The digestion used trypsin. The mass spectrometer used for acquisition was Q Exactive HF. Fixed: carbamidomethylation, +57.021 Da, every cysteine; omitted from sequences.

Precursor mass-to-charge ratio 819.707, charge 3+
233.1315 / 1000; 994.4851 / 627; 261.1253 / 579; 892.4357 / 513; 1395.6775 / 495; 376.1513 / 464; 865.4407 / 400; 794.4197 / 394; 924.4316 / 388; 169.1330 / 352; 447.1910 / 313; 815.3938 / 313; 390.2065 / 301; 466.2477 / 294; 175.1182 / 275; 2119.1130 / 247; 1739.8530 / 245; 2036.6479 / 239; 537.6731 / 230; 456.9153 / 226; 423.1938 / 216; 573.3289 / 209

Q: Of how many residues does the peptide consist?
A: The peptide is 22 residues long.

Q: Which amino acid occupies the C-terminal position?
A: Arginine, R.

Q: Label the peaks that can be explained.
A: 175.12 y(1), 390.21 y(3), 794.42 y(6), 865.44 y(7), 994.49 y(8), 1395.68 y(13), 815.39 y(15)++, 924.43 y(17)++, 261.13 b(2), 376.15 b(3), 447.19 b(4), 233.13 a(2)

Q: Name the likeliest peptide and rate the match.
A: M[Oxidation]LDAYAM[Oxidation]SFGSGSIEAFKESQR (0.99)

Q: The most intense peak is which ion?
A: m/z 233.1315 is a(2): the first 2 residues (ML), charge 1+, minus CO.

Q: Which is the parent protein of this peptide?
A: Dipeptidyl peptidase 3 (ASPBRDRAFT_44409, A0A1L9UIK4), residues 279 to 300.